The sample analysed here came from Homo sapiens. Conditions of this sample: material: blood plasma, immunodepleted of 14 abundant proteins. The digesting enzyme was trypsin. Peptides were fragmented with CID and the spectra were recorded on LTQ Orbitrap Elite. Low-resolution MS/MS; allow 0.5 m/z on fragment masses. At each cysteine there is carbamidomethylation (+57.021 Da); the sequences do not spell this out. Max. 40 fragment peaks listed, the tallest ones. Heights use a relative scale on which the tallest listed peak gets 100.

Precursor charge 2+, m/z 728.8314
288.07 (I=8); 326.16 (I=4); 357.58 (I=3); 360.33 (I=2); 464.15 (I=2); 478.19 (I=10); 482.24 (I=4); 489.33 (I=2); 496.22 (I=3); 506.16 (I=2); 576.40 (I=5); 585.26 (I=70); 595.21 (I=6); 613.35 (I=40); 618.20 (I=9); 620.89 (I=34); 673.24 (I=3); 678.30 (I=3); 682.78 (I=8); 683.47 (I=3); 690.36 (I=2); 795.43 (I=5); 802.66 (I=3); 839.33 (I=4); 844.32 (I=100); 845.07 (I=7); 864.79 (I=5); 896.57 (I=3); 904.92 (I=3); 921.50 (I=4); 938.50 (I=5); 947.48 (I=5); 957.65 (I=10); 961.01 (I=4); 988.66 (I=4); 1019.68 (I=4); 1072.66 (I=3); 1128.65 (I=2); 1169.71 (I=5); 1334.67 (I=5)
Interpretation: TDAPDLPEEN[+0.9840]QAR, 65%; TDAPDLPEENQ[+0.9840]AR, 25%
The fragments leave the site open.
Species: Homo sapiens
Neutral mass: 1455.648 Da
What each peak is under the best match:
288.07 (I=8) [b3]; 326.16 (I=4) [?]; 357.58 (I=3) [?]; 360.33 (I=2) [?]; 464.15 (I=2) [?]; 478.19 (I=10) [?]; 482.24 (I=4) [b5-H2O]; 489.33 (I=2) [y4]; 496.22 (I=3) [?]; 506.16 (I=2) [?]; 576.40 (I=5) [?]; 585.26 (I=70) [y10++]; 595.21 (I=6) [b6-H2O]; 613.35 (I=40) [b6]; 618.20 (I=9) [y5]; 620.89 (I=34) [y11++]; 673.24 (I=3) [?]; 678.30 (I=3) [y12++]; 682.78 (I=8) [?]; 683.47 (I=3) [?]; 690.36 (I=2) [?]; 795.43 (I=5) [?]; 802.66 (I=3) [?]; 839.33 (I=4) [b8]; 844.32 (I=100) [y7]; 845.07 (I=7) [?]; 864.79 (I=5) [?]; 896.57 (I=3) [?]; 904.92 (I=3) [?]; 921.50 (I=4) [?]; 938.50 (I=5) [?]; 947.48 (I=5) [?]; 957.65 (I=10) [y8]; 961.01 (I=4) [?]; 988.66 (I=4) [?]; 1019.68 (I=4) [?]; 1072.66 (I=3) [?]; 1128.65 (I=2) [?]; 1169.71 (I=5) [?]; 1334.67 (I=5) [?]